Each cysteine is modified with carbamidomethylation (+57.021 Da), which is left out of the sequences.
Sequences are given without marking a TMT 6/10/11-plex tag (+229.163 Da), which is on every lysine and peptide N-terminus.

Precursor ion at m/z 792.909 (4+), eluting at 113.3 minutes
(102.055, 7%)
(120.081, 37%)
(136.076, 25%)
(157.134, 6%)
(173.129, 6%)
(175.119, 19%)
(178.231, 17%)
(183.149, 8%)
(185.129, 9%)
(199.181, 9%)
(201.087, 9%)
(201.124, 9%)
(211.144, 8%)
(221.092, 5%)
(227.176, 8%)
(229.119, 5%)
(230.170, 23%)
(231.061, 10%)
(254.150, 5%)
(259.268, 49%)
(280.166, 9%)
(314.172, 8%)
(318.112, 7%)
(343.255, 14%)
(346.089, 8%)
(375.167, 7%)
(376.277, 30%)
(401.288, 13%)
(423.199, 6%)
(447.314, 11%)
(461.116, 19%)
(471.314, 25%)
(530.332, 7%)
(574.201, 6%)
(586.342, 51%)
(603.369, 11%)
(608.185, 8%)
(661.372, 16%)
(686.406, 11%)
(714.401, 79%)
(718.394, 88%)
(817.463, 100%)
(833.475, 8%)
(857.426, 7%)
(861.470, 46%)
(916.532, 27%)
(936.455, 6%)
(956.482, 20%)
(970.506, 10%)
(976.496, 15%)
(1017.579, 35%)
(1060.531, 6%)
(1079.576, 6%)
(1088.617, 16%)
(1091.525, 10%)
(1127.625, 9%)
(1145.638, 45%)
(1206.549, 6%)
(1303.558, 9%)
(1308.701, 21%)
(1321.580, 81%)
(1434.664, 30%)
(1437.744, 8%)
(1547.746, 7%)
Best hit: LQDQFN[+0.9840]DDDLILAEYGATVVGMEILR, probability 99%
Mods: deamidation on N6; Formula: C137[13C]4H223N32[15N]O47S; Explained intensity: 81%; From protein: Global transcriptional regulator CodY (codY, P39779); Precursor neutral mass: 3167.607 Da; Stretches of unproven order: L12-A13
Fragment assignments: y7 817.463, y6 718.394, b9 1321.580, b4 714.401, b3 586.342, b5 861.470, y11 1145.638, F immonium 120.081, y9 1017.579, b10 1434.664, y8 916.532, b2 471.314, Y immonium 136.076, tag ion 230.170, y12 1308.701, N[+0.9840]DDD internal 461.116, y1 175.119, y5 661.372, y10 1088.617, b6 976.496, b1 343.255, y3 401.288, a4 686.406, b7 1091.525, N[+0.9840]D internal 231.061, b9-H2O 1303.558, LA internal 185.129, TV internal 201.124, y11-H2O 1127.625, LI-CO internal 199.181, AE internal 201.087, y13 1437.744, N[+0.9840]DD internal 346.089, LI internal 227.176, LAE internal 314.172, a5 833.475, y4 530.332, GME internal 318.112, E immonium 102.055, b11 1547.746, TV-CO internal 173.129, b8 1206.549, LA-CO internal 157.134, DL internal 229.119, YG internal 221.092

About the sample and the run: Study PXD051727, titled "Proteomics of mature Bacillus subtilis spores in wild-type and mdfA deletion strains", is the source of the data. Taxon: Bacillus subtilis PY79. Experimental condition: strain: PY79; material: mature spores; extract: high pH reversed-phase peptide fraction; fraction: 3. Protease used: trypsin. MS/MS acquired on Orbitrap Fusion.